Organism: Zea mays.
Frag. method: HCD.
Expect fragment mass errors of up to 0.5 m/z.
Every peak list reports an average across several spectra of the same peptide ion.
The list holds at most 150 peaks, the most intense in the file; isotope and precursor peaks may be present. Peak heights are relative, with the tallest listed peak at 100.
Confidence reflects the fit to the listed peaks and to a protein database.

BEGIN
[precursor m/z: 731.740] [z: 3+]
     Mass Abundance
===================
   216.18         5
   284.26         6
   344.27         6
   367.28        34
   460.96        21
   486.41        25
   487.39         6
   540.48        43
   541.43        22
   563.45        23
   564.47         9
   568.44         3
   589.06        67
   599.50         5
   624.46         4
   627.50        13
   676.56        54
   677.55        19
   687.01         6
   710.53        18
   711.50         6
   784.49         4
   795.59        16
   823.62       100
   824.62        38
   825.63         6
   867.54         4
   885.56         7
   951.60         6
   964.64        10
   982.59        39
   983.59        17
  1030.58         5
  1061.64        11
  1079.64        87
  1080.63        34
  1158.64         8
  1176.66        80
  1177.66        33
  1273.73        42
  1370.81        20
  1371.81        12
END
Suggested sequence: PVIPVGLFPPPPPTQDIGSHK
Reliability: confident
Elemental formula: C104H161N25O27; Theoretical neutral mass: 2192.1994 Da; Cleavages seen: 11 of 20; Order not shown by the fragments: P1-G6, Q15-D16, I17-S19, H20-K21
Peak annotations: b8 (823.62) | y10 (1079.64) | y11 (1176.66) | y11^2+ (589.06) | b7 (676.56) | y10^2+ (540.48) | y12 (1273.73) | y9 (982.59) | b8 M+1 (824.62) | y10 M+1 (1080.63) | y11 M+1 (1177.66) | b6 (563.45) | y5 (541.43) | b9^2+ (460.96) | y13 (1370.81) | b7 M+1 (677.55) | y9 M+1 (983.59) | a8 (795.59) | y13 M+1 (1371.81) | y10-18 (1061.64) | y9-18 (964.64) | b6 M+1 (564.47) | y11-18 (1158.64) | y8 (885.56) | y2 (284.26) | y7 (784.49) | y8-18 (867.54)